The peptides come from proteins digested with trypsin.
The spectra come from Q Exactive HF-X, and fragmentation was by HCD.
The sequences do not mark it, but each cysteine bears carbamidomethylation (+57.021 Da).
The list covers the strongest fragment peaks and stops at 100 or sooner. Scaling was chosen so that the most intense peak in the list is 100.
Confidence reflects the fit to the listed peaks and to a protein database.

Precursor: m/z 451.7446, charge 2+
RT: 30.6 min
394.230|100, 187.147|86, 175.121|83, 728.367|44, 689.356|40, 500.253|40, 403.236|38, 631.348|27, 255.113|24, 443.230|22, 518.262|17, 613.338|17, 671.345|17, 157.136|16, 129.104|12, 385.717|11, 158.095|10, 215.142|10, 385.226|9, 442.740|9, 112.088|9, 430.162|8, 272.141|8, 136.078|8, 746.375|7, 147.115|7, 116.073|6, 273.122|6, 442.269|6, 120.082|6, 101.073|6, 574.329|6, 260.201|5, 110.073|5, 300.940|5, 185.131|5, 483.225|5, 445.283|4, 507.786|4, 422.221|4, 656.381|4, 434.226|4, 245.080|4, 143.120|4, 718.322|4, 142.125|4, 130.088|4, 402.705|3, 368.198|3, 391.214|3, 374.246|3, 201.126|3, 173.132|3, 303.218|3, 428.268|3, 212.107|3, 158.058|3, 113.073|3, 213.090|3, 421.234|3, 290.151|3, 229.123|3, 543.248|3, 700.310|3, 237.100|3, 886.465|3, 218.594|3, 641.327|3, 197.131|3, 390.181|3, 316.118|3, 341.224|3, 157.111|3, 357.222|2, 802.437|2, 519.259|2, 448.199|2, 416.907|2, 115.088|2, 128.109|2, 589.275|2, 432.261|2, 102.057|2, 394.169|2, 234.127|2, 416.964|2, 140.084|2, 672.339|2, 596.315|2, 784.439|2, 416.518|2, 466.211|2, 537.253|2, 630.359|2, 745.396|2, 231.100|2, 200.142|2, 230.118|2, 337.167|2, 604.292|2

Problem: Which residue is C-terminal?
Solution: R = arginine.

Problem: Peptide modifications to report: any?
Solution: No.

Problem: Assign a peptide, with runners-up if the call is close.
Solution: DRLDLDR
ID confidence: 0.99

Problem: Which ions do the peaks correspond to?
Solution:
- 112.088: R-NH3 immonium
- 157.111: y1-H2O
- 158.095: y1-NH3
- 175.121: y1
- 201.126: int. LD-CO
- 229.123: int. LD
- 255.113: b2-NH3
- 272.141: b2
- 273.122: y2-NH3
- 290.151: y2
- 368.198: b3-NH3
- 385.226: b3
- 385.717: y6-NH3++
- 394.230: y6++
- 403.236: y3
- 442.740: parent-H2O++
- 443.230: parent-NH3++
- 483.225: b4-NH3
- 500.253: b4
- 518.262: y4
- 596.315: b5-NH3
- 613.338: b5
- 631.348: y5
- 728.367: b6
Likely interfering peptide: TIDEANIK [z=2] - y1 147.115, b2 215.142, y2 260.201, y3 374.246, y4 445.283, y5 574.329, y6 689.356, y7 802.437